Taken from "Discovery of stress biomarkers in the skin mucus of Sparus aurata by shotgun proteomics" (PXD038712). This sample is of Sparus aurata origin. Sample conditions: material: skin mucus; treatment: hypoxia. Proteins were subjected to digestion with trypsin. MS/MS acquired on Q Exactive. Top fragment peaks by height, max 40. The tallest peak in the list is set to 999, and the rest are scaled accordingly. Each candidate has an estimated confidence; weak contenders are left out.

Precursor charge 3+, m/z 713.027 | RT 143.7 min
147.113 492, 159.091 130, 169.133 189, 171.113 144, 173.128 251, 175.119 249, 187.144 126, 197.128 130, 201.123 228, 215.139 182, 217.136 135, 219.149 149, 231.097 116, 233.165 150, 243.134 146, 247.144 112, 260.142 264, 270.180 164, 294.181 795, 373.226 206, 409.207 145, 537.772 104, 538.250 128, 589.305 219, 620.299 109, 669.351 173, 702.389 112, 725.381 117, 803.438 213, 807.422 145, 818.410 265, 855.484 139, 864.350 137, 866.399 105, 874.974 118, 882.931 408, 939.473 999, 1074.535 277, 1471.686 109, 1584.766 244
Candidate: MKLEGELRNMQGLVEDFK - 90%
PTMs: none
Elemental formula: C92H153N25O29S2
Calculated monoisotopic mass: 2136.0707 Da
Explained intensity: 55%
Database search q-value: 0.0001
Protein match: Keratin 5 (LOC115584555, A0A671UA90)
Protein's organism: Sparus aurata
Explained peaks: y1 at 147.113, int(GL) at 171.113, int(LE-CO) at 215.139, int(LE) at 243.134, b2 at 260.142, int(GLV) at 270.180, y2 at 294.181, b3 at 373.226, y3 at 409.207, y4 at 538.250, y17^3 at 669.351, y12^2 at 725.381, y7 at 807.422, y14^2 at 818.410, y15^2 at 882.931, y16^2 at 939.473